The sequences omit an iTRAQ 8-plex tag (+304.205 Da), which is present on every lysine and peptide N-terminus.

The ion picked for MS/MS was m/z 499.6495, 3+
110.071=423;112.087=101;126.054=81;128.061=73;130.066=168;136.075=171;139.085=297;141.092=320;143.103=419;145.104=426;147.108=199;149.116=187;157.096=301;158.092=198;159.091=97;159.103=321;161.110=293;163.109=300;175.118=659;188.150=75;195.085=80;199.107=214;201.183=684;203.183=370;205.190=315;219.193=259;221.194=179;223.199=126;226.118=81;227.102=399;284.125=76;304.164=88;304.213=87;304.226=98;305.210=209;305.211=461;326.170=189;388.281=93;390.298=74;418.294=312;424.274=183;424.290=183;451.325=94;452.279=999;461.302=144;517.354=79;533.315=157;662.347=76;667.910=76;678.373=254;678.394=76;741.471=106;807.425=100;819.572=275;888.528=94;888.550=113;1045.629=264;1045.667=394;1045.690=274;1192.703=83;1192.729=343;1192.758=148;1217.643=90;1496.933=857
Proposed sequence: FPEVLKR
Estimated confidence: 0.95
Monoisotopic mass: 1495.9336 Da | Protein's organism: Felis catus | Measured neutral mass: 1495.927 Da | Order not shown by the fragments: P2-E3, V4-L5
Peak identities:
imm R-NH3: 112.09
y1-NH3+: 158.09
y1+: 175.12
y2++: 304.21
tag ion: 305.21
int. PEV: 326.17
a1+: 424.29
b1+: 452.28
b3+: 678.37
y4+: 819.57
y6+: 1045.67
prec+: 1496.93

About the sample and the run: Source organism: Felis catus. Digestion: trypsin. The instrument was TripleTOF 5600.